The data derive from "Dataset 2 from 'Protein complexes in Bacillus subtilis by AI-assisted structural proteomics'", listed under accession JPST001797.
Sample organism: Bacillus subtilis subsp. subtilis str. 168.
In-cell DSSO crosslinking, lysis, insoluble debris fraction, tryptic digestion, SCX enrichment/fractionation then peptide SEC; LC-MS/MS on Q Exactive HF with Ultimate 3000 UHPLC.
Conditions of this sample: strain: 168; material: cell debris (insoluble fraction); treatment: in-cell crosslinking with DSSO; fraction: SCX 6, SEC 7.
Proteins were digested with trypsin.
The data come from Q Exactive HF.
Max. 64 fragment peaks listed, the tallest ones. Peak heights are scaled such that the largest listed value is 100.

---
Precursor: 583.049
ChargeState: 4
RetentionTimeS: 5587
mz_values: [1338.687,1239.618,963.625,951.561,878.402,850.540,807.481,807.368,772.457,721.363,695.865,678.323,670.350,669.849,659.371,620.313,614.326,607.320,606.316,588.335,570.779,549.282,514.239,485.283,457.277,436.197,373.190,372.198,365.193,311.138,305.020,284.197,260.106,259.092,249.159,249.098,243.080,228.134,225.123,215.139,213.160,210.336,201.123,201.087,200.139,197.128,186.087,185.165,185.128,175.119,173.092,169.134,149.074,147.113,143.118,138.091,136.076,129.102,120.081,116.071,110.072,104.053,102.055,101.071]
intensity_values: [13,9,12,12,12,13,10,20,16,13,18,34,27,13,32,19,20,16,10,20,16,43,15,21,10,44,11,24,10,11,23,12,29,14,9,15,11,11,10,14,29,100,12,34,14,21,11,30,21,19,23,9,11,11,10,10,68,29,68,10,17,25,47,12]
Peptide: MQLQELHM(+15.99)LVVLAEELNM(+15.99)R (high, 98%)
Mods: oxidation on M8 and oxidation on M18
Chemical formula: C99H169N27O31S3
Theoretical neutral mass: 2328.1640 Da
Matched intensity: 36%
Backbone bonds with an ion: 12 of 18
Protein's organism: Bacillus subtilis
Neutral mass: 2328.167 Da
What each peak is: 175.12 is y1; 436.20 is y3; 549.28 is y4; 678.32 is y5; 807.37 is y6; 878.40 is y7; 260.11 is b2; 373.19 is b3; 514.24 is b8^2; 570.78 is b9^2; 1239.62 is b10; 620.31 is b10^2; 1338.69 is b11; 669.85 is b11^2; 372.20 is y3-64; 485.28 is y4-64; 614.33 is y5-64; 243.08 is b2-17; 284.20 is int. VLA; 101.07 is immonium Q; 102.06 is immonium E; 104.05 is immonium M; 110.07 is immonium H